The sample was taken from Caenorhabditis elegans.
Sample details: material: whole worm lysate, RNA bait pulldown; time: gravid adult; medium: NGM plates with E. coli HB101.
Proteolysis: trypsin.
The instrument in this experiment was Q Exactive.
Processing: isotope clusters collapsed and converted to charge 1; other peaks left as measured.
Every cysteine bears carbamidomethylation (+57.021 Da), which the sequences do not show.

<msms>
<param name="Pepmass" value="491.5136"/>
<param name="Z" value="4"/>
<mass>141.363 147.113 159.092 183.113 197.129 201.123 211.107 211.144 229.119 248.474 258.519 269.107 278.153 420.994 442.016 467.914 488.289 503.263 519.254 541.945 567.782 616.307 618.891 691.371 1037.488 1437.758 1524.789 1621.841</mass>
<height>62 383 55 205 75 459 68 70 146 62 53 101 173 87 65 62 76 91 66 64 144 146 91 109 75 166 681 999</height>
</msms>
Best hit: EVLPSGELRVEHEPIMK
Reliability: 90%
Other possibilities: none in contention
Molecular formula: C86H143N23O27S; Precursor mass error: +0.4 ppm; Explained intensity: 67%; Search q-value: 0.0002; Protein: Mitochondrial import inner membrane translocase subunit Tim21 (CELE_F32A11.1, O62198); Neutral mass: 1962.025 Da
Peak assignments:
147.11  y1
278.15  y2
488.29  y4
1437.76  y12
1524.79  y13
1621.84  y14
229.12  b2
211.11  b2-H2O
201.12  a2
211.14  internal-LP